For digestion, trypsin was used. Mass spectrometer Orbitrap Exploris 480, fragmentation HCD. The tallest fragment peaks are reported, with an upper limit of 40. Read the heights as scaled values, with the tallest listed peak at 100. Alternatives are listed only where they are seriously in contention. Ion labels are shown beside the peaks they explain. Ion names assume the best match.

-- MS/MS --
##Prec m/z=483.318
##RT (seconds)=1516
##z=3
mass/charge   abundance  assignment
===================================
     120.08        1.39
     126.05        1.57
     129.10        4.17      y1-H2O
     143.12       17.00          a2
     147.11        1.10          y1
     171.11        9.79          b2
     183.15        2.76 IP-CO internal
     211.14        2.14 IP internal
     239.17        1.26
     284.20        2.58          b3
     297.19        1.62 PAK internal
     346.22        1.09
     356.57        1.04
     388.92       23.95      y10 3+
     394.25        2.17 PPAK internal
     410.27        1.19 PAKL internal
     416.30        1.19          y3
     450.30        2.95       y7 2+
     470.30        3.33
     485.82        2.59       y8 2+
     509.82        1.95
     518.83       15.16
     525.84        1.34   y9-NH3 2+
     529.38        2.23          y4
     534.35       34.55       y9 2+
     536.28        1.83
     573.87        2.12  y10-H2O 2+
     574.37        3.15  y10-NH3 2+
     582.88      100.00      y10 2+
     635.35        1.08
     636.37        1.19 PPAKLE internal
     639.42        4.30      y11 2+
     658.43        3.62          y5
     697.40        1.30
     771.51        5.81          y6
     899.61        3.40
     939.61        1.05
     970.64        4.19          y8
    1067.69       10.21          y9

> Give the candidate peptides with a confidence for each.
GIIPPAKLELIRK [0.99]